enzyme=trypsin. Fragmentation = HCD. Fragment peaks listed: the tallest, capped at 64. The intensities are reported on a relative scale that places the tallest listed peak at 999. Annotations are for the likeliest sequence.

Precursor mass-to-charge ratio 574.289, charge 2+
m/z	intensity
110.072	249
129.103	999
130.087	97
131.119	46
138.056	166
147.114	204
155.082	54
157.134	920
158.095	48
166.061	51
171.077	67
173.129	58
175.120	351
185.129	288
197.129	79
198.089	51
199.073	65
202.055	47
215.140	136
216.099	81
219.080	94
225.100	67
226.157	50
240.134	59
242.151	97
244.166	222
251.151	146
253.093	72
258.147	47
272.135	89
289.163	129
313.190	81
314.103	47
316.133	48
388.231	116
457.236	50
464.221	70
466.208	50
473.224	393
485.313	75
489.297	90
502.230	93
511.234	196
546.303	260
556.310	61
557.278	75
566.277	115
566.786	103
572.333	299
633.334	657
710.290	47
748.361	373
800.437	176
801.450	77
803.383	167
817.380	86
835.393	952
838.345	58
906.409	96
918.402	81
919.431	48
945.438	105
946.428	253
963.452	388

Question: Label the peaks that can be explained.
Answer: y1 = 175.120; y2 = 289.163; y3 = 388.231; y5 = 546.303; y6 = 633.334; y7 = 748.361; y8 = 835.393; y9 = 963.452; b2 = 185.129; b3 = 313.190; y1-NH3 = 158.095; y2-NH3 = 272.135; y8-H2O = 817.380; y9-H2O = 945.438; y9-NH3 = 946.428; y9-H2O++ = 473.224; a2 = 157.134; QS-H2O internal = 198.089; QS internal = 216.099; GTV-H2O internal = 240.134; LQ internal = 242.151; GTV internal = 258.147

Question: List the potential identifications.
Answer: ALQSDSGTVNR - 0.99

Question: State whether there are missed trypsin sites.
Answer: There are none.

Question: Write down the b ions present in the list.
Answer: b2 and b3.